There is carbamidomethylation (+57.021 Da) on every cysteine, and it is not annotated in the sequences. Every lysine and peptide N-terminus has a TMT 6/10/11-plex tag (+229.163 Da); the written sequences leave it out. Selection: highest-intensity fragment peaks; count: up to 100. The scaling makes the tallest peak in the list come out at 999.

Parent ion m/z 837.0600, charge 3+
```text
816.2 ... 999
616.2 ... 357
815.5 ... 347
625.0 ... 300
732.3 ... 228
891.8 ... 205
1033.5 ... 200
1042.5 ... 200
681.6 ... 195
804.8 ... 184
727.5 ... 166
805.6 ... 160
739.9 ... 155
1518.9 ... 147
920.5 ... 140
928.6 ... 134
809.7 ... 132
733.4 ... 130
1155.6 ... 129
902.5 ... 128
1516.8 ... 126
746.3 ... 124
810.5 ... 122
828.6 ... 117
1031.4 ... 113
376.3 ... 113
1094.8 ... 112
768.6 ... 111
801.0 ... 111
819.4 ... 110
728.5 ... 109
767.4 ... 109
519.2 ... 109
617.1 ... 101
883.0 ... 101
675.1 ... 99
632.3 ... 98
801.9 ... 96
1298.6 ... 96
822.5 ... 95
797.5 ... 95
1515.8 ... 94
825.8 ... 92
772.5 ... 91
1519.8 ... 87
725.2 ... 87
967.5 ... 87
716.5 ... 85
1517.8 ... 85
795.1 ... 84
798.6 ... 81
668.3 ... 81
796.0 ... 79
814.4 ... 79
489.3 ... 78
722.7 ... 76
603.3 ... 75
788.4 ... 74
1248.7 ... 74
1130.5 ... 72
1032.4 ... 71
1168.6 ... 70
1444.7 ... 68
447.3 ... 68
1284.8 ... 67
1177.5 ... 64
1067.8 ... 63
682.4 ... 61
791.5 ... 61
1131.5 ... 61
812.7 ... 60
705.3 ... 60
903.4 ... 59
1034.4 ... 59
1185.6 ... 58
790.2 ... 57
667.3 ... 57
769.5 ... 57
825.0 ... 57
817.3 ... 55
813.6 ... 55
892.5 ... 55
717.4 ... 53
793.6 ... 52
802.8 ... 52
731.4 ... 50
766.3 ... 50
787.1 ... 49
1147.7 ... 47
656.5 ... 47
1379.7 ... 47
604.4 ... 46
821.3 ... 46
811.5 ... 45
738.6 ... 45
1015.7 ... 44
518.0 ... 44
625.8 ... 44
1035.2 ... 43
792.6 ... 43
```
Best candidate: LCSDQSLNTMVEAVGSHEM[+15.9949]R
P(correct): 0.99
Other contenders: n/a
Elemental formula: C98[13C]4H170N29[15N]O37S3 | Explained intensity: 25% | Bonds covered: 10 of 19 | Taxon: Mus musculus | Observed mass: 2508.158 Da | Residues the ladder does not order: L1-D4, Q5-S6, A13-V14, G15-E18, M19-R20
Peak assignments: 625.0 b9^2, 681.6 b10-H2O^2 or y12^2, 705.3 b4, 732.3 y6, 733.4 y6 iso1, 739.9 b11^2, 814.4 y7-NH3, 815.5 b5-H2O, 892.5 a6, 902.5 y8, 920.5 b6, 1031.4 y9, 1032.4 y9 iso1, 1033.5 b7, 1034.4 b7 iso1, 1094.8 b18^2, 1130.5 y10, 1131.5 y10 iso1, 1147.7 b8, 1248.7 b9, 1379.7 b10

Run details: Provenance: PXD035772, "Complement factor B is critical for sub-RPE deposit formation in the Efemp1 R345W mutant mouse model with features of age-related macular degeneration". The sample material stems from Mus musculus. The study tests whether alternative complement pathway factor B (Cfb) is needed for sub-RPE deposit formation in Efemp1 R345W knock-in mice, a model with features of age-related macular degeneration. Eye proteomes from aged mice of different genotypes were compared by TMT11 multiplexed quantitative proteomics. All runs are fractions of one pooled labelled sample. enzyme=trypsin. Peptides were fragmented with CID and the spectra were recorded on Orbitrap Fusion Lumos. Fragment masses are of low resolution, good to about 0.5 m/z.